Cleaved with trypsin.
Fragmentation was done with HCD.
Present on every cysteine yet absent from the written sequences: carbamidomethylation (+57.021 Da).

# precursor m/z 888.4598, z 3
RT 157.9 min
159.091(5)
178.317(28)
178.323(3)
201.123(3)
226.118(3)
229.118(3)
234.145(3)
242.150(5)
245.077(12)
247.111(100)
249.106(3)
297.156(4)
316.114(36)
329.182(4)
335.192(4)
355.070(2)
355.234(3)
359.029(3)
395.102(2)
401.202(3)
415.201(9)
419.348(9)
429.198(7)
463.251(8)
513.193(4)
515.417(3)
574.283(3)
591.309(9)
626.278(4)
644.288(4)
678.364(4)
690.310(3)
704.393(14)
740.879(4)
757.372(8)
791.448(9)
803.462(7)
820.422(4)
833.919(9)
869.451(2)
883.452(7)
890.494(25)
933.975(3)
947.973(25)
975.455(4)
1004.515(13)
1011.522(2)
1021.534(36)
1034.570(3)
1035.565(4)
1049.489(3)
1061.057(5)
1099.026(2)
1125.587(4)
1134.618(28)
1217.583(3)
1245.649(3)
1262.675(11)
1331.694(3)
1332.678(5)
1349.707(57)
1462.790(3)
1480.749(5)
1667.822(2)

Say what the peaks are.
159.091 = Imm-W, 247.111 = y2, 297.156 = int QPA, 355.234 = int IIQ, 415.201 = y4, 678.364 = b6, 740.879 = b13^2, 791.448 = b7, 833.919 = b14^2, 883.452 = b15^2, 947.973 = b16^2, 1004.515 = b17^2, 1034.570 = b9, 1061.057 = b18^2, 1480.749 = b13

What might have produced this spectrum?
  MKSLAFIKDPDAYWVEIIQPAPM 0.99
Further peaks fit a co-eluting peptide: DEAISQLMSVIQGATSK/2 at m/z 889.45, with 234.145 = y2, 245.077 = b2, 316.114 = b3, 335.192 = y3, 429.198 = b4, 463.251 = y5, 591.309 = y6, 644.288 = b6, 704.393 = y7, 757.372 = b7, 803.462 = y8, 890.494 = y9, 1021.534 = y10, 1134.618 = y11, 1262.675 = y12, 1349.707 = y13, 1462.790 = y14